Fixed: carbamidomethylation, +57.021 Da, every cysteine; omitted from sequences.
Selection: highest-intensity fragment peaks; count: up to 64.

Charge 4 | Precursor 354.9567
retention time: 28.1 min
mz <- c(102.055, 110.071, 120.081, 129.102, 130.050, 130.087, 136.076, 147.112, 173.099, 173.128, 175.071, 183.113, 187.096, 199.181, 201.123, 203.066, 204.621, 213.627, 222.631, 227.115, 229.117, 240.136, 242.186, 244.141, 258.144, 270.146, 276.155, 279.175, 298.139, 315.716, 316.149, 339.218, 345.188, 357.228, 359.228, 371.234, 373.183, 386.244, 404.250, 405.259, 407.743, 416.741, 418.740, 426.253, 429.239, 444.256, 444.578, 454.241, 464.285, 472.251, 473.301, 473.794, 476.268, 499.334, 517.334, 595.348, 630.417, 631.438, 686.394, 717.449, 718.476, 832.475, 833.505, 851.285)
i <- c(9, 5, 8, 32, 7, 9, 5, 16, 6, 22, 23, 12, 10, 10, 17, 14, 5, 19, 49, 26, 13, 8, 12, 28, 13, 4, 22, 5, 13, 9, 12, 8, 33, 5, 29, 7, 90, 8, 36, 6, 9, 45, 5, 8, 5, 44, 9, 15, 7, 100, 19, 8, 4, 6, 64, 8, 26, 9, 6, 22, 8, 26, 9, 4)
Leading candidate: SREVIDSIIKEK
How sure: firm
Mods: none | Chemical formula: C61H109N17O21 | Cleavages seen: 10 of 11 | Stretches of unproven order: S1-R2
Labelled peaks: E immonium (102.055) | y1-H2O (129.102) | y1-NH3 (130.087) | y1 (147.112) | int SI-CO (173.128) | int DS-CO (175.071) | int SI-H2O (183.113) | b3++ (187.096) | int SI (201.123) | int DS (203.066) | b2-NH3 (227.115) | int EV (229.117) | int IK (242.186) | b2 (244.141) | y2-H2O (258.144) | y2 (276.155) | int IDS-H2O (298.139) | y5++ (315.716) | int IDS (316.149) | a3 (345.188) | y6++ (359.228) | b3 (373.183) | y3-H2O (386.244) | y3 (404.250) | y7++ (416.741) | a4 (444.256) | b4-H2O (454.241) | b4 (472.251) | y4 (517.334) | y5 (630.417) | y6 (717.449) | y7 (832.475)

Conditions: Source organism: Homo sapiens. Cleaved with trypsin. Fragmentation = HCD.